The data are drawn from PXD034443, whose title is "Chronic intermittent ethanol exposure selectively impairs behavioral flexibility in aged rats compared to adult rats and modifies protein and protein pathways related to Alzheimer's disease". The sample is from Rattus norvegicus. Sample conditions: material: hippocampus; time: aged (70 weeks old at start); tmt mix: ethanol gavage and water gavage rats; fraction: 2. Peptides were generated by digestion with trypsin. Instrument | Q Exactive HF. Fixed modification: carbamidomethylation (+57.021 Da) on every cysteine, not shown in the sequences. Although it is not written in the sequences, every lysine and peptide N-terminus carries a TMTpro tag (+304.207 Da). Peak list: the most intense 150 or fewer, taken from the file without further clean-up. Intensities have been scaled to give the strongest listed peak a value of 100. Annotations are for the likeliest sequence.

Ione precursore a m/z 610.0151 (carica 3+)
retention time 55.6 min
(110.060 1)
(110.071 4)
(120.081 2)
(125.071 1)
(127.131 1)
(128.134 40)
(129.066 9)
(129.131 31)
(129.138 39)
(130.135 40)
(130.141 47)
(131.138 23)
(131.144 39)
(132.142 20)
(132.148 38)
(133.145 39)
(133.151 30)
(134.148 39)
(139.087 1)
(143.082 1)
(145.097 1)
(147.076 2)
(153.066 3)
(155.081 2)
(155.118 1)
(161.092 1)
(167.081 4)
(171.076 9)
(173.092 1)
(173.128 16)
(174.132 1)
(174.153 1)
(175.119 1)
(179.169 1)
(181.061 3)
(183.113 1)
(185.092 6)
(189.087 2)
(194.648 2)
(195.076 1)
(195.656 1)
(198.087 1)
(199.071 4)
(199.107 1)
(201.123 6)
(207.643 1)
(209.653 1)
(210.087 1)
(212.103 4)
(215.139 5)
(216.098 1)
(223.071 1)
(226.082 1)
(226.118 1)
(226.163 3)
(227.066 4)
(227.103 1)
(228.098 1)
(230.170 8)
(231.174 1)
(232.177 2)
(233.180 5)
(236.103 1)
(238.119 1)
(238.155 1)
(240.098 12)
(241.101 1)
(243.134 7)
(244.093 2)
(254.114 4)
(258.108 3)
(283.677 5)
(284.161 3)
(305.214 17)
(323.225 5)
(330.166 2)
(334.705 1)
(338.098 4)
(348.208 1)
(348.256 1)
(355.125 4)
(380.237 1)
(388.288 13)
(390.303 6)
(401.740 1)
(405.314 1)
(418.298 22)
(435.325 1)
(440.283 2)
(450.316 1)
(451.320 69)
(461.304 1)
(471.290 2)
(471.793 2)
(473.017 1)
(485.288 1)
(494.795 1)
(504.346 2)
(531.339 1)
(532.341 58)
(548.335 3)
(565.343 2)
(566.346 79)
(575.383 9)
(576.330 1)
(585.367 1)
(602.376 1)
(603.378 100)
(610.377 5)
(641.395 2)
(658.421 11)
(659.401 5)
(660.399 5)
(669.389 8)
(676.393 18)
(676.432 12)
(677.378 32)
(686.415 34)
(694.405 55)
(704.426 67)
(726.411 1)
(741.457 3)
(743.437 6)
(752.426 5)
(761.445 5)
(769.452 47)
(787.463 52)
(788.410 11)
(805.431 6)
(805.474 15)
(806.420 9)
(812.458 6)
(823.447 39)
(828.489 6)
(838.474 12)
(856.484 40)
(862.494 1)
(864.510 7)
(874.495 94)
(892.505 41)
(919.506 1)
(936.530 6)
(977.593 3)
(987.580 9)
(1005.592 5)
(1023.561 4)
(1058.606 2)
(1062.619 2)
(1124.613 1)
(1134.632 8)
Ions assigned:
451.320: y1 +K
226.163: y1²⁺
566.346: y2 +D
283.677: y2²⁺
694.405: y3 +Q
823.447: y4 +E
936.530: y5 +L
1023.561: y6 +S
1124.613: y7 +T
418.298: b1 +L
532.341: b2 +N
603.378: b3 +A
704.426: b4 +T
805.474: b5 +T
892.505: b6 +S
1005.592: b7 +L
1134.632: b8 +E
548.335: y2-H2O
676.393: y3-H2O
677.378: y3-NH3
805.431: y4-H2O
806.420: y4-NH3
919.506: y5-NH3
585.367: b3-H2O
686.415: b4-H2O
787.463: b5-H2O
874.495: b6-H2O
987.580: b7-H2O
390.303: a1
504.346: a2
575.383: a3
676.432: a4
864.510: a6
977.593: a7
145.097: int(AT-CO)
155.081: int(AT-H2O)
161.092: int(TS-CO)
171.076: int(TS-H2O)
173.092: int(AT)
173.128: int(SL-CO)
183.113: int(SL-H2O)
189.087: int(TS)
201.123: int(SL)
215.139: int(LE-CO)
216.098: int(QD-CO)
240.098: int(EQ-H2O)
243.134: int(LE)
244.093: int(QD)
258.108: int(EQ)
330.166: int(SLE)
305.214: intact tag
127.131: reporter
128.134: reporter
129.131: reporter
129.138: reporter
130.135: reporter
130.141: reporter
131.138: reporter
131.144: reporter
132.142: reporter
132.148: reporter
133.145: reporter
133.151: reporter
134.148: reporter
174.132: int(SL-CO) isotope
241.101: int(EQ-H2O) isotope
Best candidate: LNATTSLEQDK - 99%
Modified residues: only the fixed ones
Calculated mass: 1827.0235 Da
Mass error: -0.0 ppm
Matched intensity: 81%
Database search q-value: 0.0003
From protein: Wolframin ER transmembrane glycoprotein (Wfs1, E9PT53)
Protein's organism: Rattus norvegicus
Precursor neutral mass: 1827.023 Da